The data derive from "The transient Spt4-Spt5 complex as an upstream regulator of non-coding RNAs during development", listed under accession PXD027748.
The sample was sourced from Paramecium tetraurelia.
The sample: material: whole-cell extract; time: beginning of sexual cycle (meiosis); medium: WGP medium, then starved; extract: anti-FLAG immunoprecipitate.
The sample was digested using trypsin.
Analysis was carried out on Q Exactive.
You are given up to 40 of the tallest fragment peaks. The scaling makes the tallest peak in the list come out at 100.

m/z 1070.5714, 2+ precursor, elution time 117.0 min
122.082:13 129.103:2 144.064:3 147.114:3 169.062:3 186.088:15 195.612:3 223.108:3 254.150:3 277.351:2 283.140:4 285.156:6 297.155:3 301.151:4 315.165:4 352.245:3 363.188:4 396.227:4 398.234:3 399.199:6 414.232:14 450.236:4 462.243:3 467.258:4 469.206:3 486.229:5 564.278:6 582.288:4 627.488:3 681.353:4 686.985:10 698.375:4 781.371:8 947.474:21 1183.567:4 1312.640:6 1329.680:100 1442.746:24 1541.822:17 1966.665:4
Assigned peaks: y1+ at 147.114, y3+ at 363.188, y9+ at 947.474, y12+ at 1329.680, y13+ at 1442.746, y14+ at 1541.822, b2+ at 186.088, b3+ at 285.156, b4+ at 399.199, b5+ at 486.229, b7+ at 698.375, y1-H2O+ at 129.103, y12-NH3+ at 1312.640, b2-NH3+ at 169.062, b5-NH3+ at 469.206, b6-NH3+ at 582.288, b7-NH3+ at 681.353, int(VNS-H2O) at 283.140, int(NSI-H2O) at 297.155, int(VNS) at 301.151, int(NSI) at 315.165, int(VNSI) at 414.232
Candidate: GQVNSIVLPWVGNNLSVTDK, near certain, 99%
Intensity explained: 75%
Bonds covered: 10 of 19
Measured neutral mass: 2139.128 Da
Stretches of unproven order: G1-Q2, P9-V11, G12-V17, T18-D19